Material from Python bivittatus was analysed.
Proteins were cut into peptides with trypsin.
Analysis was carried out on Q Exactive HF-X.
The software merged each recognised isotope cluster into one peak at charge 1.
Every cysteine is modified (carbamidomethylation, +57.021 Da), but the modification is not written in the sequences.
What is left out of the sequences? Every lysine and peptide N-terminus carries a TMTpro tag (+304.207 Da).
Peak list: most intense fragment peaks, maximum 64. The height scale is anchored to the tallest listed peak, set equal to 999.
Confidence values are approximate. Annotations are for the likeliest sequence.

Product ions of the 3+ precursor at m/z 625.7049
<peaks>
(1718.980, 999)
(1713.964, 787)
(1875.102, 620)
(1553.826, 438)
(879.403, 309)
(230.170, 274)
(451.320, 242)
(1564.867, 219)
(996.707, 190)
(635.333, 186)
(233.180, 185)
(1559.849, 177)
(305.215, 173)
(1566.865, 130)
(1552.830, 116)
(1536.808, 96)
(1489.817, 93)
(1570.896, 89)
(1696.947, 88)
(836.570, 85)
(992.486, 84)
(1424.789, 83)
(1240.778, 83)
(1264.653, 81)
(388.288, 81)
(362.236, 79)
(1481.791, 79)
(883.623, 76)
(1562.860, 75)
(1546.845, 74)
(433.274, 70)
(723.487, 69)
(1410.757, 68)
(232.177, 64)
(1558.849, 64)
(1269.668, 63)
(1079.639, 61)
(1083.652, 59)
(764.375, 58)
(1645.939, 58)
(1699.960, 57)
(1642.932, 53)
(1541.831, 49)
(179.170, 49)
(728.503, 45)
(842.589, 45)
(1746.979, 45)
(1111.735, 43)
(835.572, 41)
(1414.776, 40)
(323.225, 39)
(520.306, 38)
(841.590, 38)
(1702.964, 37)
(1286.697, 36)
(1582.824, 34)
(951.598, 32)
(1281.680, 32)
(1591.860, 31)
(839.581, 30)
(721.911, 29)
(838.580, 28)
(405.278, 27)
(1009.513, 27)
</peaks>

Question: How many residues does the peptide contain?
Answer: Length: 9 residues.

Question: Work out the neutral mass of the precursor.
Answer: Applying (m/z − 1.00728) × 3 yields 1874.093 Da.

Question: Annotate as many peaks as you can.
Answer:
451.320  y(1)
883.623  y(2)
996.707  y(3)
1111.735  y(4)
1240.778  y(5)
362.236  b(1)
433.274  b(2)
520.306  b(3)
635.333  b(4)
764.375  b(5)
879.403  b(6)
992.486  b(7)
1424.789  b(8)
405.278  a(2)
1875.102  precursor
305.215  intact tag

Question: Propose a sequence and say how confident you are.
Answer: GASDEDIKK
Confidence: very high

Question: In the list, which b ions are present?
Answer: b1, b2, b3, b4, b5, b6, b7 and b8.

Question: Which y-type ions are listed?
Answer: y1, y2, y3, y4 and y5.